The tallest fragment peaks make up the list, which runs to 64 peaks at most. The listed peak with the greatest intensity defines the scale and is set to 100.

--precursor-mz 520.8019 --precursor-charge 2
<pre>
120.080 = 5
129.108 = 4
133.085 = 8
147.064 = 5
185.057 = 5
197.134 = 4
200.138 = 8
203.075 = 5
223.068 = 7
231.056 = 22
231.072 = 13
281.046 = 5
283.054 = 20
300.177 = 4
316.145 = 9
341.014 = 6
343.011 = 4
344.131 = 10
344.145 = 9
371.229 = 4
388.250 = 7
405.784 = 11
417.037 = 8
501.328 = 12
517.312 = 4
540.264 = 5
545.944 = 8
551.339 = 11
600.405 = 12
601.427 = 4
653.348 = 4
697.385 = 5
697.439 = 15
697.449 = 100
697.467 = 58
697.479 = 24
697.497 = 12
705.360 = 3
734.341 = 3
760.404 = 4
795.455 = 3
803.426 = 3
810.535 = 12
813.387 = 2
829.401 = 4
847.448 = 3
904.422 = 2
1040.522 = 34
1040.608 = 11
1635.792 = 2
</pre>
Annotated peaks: 388.250 [y3+ +QLK] | 600.405 [y5+ +VL] | 697.467 [y6+ +P] | 810.535 [y7+ +L] | 405.784 [y7++] | 344.145 [b3+ +DDL] | 540.264 [b5+ +PV] | 653.348 [b6+ +L] | 371.229 [y3-NH3+] | 316.145 [a3+]
Peptide matches: {"DDLPVLQLK": 0.99}
Molecular formula: C47H81N11O15
Matched intensity: 24%
Bonds covered: 5 of 8
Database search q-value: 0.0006
Taxon: Opisthorchis viverrini
Precursor neutral mass: 1039.589 Da

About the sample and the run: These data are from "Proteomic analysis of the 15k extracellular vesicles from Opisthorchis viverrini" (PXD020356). The sample was taken from Opisthorchis viverrini. The sample: material: extracellular vesicles pelleting at 15,000 g (microvesicles); extract: EV cargo (luminal) proteins. Digested with trypsin. The instrument used was TripleTOF 6600.